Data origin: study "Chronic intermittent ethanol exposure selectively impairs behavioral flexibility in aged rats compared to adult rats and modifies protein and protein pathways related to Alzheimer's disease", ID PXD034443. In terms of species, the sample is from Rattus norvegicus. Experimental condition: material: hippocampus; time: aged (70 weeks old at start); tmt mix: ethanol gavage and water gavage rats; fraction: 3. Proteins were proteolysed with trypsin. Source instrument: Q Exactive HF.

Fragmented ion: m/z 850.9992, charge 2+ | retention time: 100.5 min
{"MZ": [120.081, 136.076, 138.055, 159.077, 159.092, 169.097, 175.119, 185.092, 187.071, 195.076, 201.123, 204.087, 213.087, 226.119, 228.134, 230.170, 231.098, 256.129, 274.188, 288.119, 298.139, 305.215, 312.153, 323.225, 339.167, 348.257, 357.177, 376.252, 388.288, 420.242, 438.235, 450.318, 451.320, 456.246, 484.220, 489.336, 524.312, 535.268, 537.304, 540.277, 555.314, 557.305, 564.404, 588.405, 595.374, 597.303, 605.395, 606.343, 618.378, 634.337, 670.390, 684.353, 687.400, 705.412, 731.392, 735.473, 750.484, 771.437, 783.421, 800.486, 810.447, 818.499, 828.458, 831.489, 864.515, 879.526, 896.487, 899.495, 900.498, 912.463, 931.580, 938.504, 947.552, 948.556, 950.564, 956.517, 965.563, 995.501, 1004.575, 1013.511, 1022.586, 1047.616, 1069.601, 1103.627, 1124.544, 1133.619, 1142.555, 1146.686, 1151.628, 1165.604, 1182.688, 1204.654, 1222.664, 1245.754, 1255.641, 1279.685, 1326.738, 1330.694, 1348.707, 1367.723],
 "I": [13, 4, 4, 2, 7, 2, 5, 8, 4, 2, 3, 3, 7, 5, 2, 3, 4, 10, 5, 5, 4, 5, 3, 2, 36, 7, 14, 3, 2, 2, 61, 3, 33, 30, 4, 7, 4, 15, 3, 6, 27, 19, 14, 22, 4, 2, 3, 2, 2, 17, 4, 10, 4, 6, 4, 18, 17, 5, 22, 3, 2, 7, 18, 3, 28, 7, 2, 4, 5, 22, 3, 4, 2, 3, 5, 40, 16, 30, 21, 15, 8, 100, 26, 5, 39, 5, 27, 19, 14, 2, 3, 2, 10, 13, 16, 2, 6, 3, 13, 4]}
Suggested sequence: [+42.0106]-AAATVVVPAEWIK[+304.2071] 99%
PTMs: acetylation on the N-terminus and a TMTpro tag on K13 | Error: +0.3 ppm | Matched intensity: 38% | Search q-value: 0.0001 | Order not fixed by the main ion series: A1-A2
Ion assignments:
1047.62 → y6
438.24 → b5-H2O
339.17 → b4-H2O
451.32 → y1
456.25 → b5
555.31 → b6
1146.69 → y7
750.48 → y3
564.40 → y2
357.18 → b4
1245.75 → y8
256.13 → b3
185.09 → b2
159.09 → Imm-W
879.53 → y4
305.22 → cleaved tag
950.56 → y5
298.14 → PAE internal
484.22 → PAEW internal
524.31 → y6++
537.30 → b6-H2O
597.30 → PAEWI internal
228.13 → a3